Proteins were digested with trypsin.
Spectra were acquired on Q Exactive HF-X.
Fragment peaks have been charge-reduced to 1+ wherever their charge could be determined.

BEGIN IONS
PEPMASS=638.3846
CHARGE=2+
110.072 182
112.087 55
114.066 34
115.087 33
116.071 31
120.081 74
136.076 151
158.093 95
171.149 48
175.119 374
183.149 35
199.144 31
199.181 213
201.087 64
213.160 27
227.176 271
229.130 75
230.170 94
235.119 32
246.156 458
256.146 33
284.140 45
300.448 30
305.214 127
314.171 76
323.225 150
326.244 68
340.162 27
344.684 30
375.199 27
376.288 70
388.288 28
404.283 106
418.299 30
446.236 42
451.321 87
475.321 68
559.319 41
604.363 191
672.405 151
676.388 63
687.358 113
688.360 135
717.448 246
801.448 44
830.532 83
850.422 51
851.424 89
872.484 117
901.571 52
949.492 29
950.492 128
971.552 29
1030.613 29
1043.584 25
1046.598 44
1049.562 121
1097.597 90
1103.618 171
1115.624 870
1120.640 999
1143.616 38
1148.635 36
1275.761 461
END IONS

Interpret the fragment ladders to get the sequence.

Precursor at m/z 638.3846 and 2+, hence neutral mass 1274.755 Da.

Start at 19.018 (water plus a proton) and follow the y series from the C-terminus:
y1 175.119: +156.101 = R
y2 246.156: +71.037 = A
y3 375.199: +129.043 = E
y4 446.236: +71.037 = A
y5 559.319: +113.083 = L/I
y6 672.405: +113.086 = L/I
y7 801.448: +129.043 = E
y8 872.484: +71.036 = A
From the last y ion to the intact peptide (MH+): 403.28 = V with the terminal +304.21

From the N-terminus, the b series, with one proton (1.007) as its origin:
b1 404.283: +403.276 = V with the terminal +304.21
b2 475.321: +71.038 = A
b3 604.363: +129.042 = E
b4 717.448: +113.085 = L/I
b5 830.532: +113.084 = L/I
b6 901.571: +71.039 = A
b7 1030.613: +129.042 = E
(MH+ - H2O) less the final b ion: 227.14 = maybe A + R, or L/I + N, or Q + V; order not shown

The assignment is [TMTpro]-VAELLAEAR, and calculation gives its mass as 1274.752 Da. The masses do not tell L from I, so that choice is not read from the ladders.

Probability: 99%
Ion assignments:
mz,ion
112.087,imm(R-NH3)
158.093,y1-NH3
175.119,y1
229.130,y2-NH3
246.156,y2
305.214,tag ion
314.171,int(AEL)
375.199,y3
376.288,a1
404.283,b1
446.236,y4
475.321,b2
559.319,y5
604.363,b3
672.405,y6
717.448,b4
801.448,y7
830.532,b5
872.484,y8
901.571,b6
1030.613,b7
1275.761,precursor